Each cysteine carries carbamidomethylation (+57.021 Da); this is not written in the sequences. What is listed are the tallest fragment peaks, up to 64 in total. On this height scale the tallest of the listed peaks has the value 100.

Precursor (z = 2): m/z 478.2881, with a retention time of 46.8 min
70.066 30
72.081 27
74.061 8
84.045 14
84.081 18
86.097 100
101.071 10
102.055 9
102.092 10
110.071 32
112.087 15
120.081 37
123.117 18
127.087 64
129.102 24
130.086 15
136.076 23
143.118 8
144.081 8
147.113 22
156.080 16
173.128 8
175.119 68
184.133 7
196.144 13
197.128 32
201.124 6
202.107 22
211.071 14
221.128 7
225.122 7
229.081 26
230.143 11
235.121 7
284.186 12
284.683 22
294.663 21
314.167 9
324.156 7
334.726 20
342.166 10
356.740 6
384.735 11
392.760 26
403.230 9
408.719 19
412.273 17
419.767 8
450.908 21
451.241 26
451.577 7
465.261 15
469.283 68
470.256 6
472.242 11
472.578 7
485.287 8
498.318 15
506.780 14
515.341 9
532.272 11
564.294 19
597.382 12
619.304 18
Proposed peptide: [Acetyl]-EGIVALRR (0.80)
Annotation:
70.066 30 none
72.081 27 immonium V
74.061 8 none
84.045 14 immonium E-H2O
84.081 18 none
86.097 100 immonium L/I
101.071 10 none
102.055 9 immonium E
102.092 10 none
110.071 32 none
112.087 15 immonium R-NH3
120.081 37 none
123.117 18 none
127.087 64 none
129.102 24 none
130.086 15 none
136.076 23 none
143.118 8 none
144.081 8 none
147.113 22 none
156.080 16 none
173.128 8 none
175.119 68 y1
184.133 7 none
196.144 13 none
197.128 32 none
201.124 6 none
202.107 22 none
211.071 14 b2-H2O
221.128 7 none
225.122 7 none
229.081 26 b2
230.143 11 none
235.121 7 none
284.186 12 none
284.683 22 none
294.663 21 none
314.167 9 a3
324.156 7 b3-H2O
334.726 20 none
342.166 10 b3
356.740 6 none
384.735 11 none
392.760 26 y7(2+)
403.230 9 none
408.719 19 none
412.273 17 none
419.767 8 none
450.908 21 none
451.241 26 none
451.577 7 none
465.261 15 none
469.283 68 p-H2O(2+)
470.256 6 none
472.242 11 none
472.578 7 none
485.287 8 none
498.318 15 y4-NH3
506.780 14 none
515.341 9 y4
532.272 11 none
564.294 19 none
597.382 12 y5-NH3
619.304 18 none

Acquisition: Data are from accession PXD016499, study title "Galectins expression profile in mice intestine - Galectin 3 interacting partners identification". organism=Mus musculus. Experimental condition: strain: C57BL/6; material: jejunum enterocytes. Enzymatic digestion was performed using trypsin. Fragmentation was carried out by HCD.